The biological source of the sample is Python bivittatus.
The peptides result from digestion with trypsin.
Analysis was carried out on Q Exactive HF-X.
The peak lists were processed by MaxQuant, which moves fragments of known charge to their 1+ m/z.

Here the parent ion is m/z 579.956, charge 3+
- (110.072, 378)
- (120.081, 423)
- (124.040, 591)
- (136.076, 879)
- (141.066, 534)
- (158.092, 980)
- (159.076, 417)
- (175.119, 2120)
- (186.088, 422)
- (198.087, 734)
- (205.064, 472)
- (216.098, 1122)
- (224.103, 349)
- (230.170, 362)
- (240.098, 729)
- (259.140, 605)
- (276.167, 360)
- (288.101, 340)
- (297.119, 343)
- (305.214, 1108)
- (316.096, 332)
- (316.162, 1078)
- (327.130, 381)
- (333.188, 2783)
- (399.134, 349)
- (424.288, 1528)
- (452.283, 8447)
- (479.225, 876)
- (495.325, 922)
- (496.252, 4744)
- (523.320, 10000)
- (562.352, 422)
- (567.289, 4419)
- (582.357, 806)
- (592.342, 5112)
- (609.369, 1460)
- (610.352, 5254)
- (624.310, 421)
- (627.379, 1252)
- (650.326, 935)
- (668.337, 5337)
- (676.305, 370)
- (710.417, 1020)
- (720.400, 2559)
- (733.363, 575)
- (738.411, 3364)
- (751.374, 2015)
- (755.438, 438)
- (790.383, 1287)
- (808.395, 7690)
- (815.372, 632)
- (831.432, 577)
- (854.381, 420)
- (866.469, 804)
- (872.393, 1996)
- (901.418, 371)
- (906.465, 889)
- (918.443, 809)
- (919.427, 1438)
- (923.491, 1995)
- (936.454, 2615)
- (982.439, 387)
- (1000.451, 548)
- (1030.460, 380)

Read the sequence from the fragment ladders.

Precursor: m/z 579.956; charge: 3+; neutral mass: 1736.846 Da.

y ions in order from the C-terminus, measured from water plus a proton (19.018):
y1 175.119: +156.101 = R
y2 276.167: +101.048 = T
y3 333.188: +57.021 = G
y4 496.252: +163.064 = Y
y5 567.289: +71.037 = A
y6 668.337: +101.048 = T
y7 815.372: +147.035 = M(+15.99)
y8 872.393: +57.021 = G
y9 1000.451: +128.058 = Q
Last y ion to whole peptide (MH+): 737.40 = a gap (residues unknown)

b ladder, starting at 1.007 for a proton, read from the N-terminus:
b1 452.283: +451.276 = F with the terminal +304.21
b2 523.320: +71.037 = A
b3 610.352: +87.032 = S
b4 738.411: +128.059 = Q
b5 866.469: +128.058 = Q
b6 923.491: +57.022 = G

[+304.2071]-FASQQGM[+15.9949]TAYGTR matches; calculated mass 1736.848 Da.

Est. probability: 0.99
Fragment annotation: {"175.119": "y1", "276.167": "y2", "333.188": "y3", "496.252": "y4", "567.289": "y5", "668.337": "y6", "815.372": "y7", "872.393": "y8", "1000.451": "y9", "452.283": "b1", "523.320": "b2", "610.352": "b3", "738.411": "b4", "866.469": "b5", "923.491": "b6", "158.092": "y1-NH3", "259.140": "y2-NH3", "316.162": "y3-NH3", "479.225": "y4-NH3", "650.326": "y6-H2O", "751.374": "y7-CH4SO", "808.395": "y8-CH4SO", "854.381": "y8-H2O", "936.454": "y9-CH4SO", "982.439": "y9-H2O", "592.342": "b3-H2O", "720.400": "b4-H2O", "906.465": "b6-NH3", "424.288": "a1", "495.325": "a2", "582.357": "a3", "710.417": "a4", "141.066": "int AS-H2O", "159.076": "int AS", "186.088": "int QG", "198.087": "int SQ-H2O", "205.064": "int GM[+15.9949]", "216.098": "int SQ", "120.081": "immonium F", "136.076": "immonium Y", "305.214": "intact tag"}